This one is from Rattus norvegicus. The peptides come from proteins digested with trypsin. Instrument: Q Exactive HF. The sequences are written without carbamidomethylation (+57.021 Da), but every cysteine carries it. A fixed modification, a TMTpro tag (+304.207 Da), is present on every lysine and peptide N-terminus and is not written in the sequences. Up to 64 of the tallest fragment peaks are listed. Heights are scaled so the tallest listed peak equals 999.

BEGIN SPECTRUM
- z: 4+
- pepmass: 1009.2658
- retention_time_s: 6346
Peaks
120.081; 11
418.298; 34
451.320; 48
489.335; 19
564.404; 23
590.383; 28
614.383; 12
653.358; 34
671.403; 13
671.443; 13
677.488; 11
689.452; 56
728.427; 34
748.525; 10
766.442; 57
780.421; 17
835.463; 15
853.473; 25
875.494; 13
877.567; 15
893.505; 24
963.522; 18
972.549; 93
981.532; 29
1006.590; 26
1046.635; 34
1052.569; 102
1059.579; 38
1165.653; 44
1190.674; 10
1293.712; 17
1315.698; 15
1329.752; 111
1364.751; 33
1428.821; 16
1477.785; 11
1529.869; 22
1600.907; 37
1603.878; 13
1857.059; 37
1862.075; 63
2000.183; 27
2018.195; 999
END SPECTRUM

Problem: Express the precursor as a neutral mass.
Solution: First m/z − 1.00728, then × 4: 4033.034 Da.

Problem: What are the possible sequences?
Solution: ANYLSQALQAGTVWINCYDVFGAQSPFGGYK (prob. 0.99)

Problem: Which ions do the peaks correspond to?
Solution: {"120.081": "F immonium", "451.320": "y1", "614.383": "y2", "653.358": "b3", "671.403": "y3", "728.427": "y4", "766.442": "b4", "835.463": "b5-H2O", "853.473": "b5", "875.494": "y5", "963.522": "b6-H2O", "972.549": "y6", "981.532": "b6", "1052.569": "b7", "1059.579": "y7", "1165.653": "b8", "1293.712": "b9", "1315.698": "y10", "1364.751": "b10", "1603.878": "b13-H2O"}

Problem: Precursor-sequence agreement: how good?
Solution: Theoretical m/z = 1009.2655, thus error = +0.3 ppm.

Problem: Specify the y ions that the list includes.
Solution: y1, y2, y3, y4, y5, y6, y7 and y10.